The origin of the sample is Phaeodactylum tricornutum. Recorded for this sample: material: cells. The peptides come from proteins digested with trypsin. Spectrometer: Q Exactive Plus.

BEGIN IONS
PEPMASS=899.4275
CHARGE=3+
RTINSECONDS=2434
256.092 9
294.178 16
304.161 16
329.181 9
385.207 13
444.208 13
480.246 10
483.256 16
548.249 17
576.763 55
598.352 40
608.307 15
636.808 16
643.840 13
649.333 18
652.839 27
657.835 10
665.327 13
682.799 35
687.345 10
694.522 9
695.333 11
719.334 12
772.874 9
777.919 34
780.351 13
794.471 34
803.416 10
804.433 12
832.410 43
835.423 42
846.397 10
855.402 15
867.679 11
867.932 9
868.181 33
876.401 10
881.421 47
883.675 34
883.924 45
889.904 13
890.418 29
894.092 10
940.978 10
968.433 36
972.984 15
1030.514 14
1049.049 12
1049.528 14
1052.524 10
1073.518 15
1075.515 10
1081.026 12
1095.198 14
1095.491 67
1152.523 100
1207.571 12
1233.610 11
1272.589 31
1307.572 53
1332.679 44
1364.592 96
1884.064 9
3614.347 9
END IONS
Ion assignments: 1152.52 y10, 1364.59 y12, 576.76 y10(2+), 1332.68 b12, 832.41 b7, 968.43 y8, 682.80 y12(2+), 294.18 y2, 608.31 b11-18(2+), 1073.52 b20(2+), 444.21 b4, 665.33 y5, 780.35 y6, 719.33 b6, 1233.61 b11, 657.84 b12-18(2+), 480.25 y3, 329.18 b3, 772.87 b14(2+)
Leading candidate: KAEDQFLKDGTVPDPSSTDNAE(+57.02)FK
How sure: moderate
Other contenders: KAEDQFLKDGTVPDPSSTD(+57.02)NAEFK [very weak]
These differ only in where the modification sits.
Source protein: Adenosylhomocysteinase (PHATRDRAFT_18319, B7FT14)
Position in protein: 149-172